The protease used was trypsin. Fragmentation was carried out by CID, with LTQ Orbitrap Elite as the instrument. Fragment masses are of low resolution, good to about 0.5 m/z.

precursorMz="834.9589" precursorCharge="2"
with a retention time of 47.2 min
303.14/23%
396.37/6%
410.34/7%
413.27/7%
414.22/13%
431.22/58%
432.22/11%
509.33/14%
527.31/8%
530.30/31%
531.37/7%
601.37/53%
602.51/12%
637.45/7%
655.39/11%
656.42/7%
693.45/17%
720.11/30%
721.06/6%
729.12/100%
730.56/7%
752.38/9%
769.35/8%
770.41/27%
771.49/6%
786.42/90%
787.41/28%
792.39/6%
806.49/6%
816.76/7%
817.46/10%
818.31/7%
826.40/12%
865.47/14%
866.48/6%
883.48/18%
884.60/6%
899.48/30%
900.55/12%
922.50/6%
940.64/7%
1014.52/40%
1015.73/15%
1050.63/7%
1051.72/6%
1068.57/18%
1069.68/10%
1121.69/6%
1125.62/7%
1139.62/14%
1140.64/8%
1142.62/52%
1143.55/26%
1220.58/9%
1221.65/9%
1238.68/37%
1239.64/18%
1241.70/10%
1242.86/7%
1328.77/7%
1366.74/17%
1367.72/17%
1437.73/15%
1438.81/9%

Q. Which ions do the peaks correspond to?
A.
303.14	y3 +AGR
431.22	y4 +Q
530.30	y5 +V
601.37	y6 +A
786.42	y8 +GQ
899.48	y9 +L
1014.52	y10 +D
1142.62	y11 +Q
1241.70	y12 +V
1328.77	y13 +S
693.45	y14^2 +G
729.12	y15^2 +A
527.31	b6
655.39	b7 +Q
770.41	b8 +D
883.48	b9 +L
940.64	b10 +G
1068.57	b11 +Q
1139.62	b12 +A
1238.68	b13 +V
1366.74	b14 +Q
1437.73	b15 +A
413.27	y4-18
414.22	y4-17
769.35	y8-17
1125.62	y11-17
1367.72	y14-18
720.11	y15-18^2
410.34	b5-18
509.33	b6-18
637.45	b7-18
752.38	b8-18
865.47	b9-18
922.50	b10-18
1050.63	b11-18
1121.69	b12-18
1220.58	b13-18
432.22	y4 iso1
531.37	y5 iso1
602.51	y6 iso1
771.49	b8 iso1
787.41	y8 iso1
884.60	b9 iso1
900.55	y9 iso1
1069.68	b11 iso1
1140.64	b12 iso1
1143.55	y11 iso1
1239.64	b13 iso1
1242.86	y12 iso1
1438.81	b15 iso1

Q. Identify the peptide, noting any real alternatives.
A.
1) VIAGSVQDLGQAVQAGR	high

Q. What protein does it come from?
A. Transcriptional regulator (BAE27_15010, A0A1E7YIX6), residues 274 to 290.

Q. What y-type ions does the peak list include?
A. y3, y4, y5, y6, y8, y9, y10, y11, y12, y13, y14 and y15.

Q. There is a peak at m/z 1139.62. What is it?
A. Peak m/z 1139.62 -> b12: the first 12 residues (VIAGSVQDLGQA), charge 1+.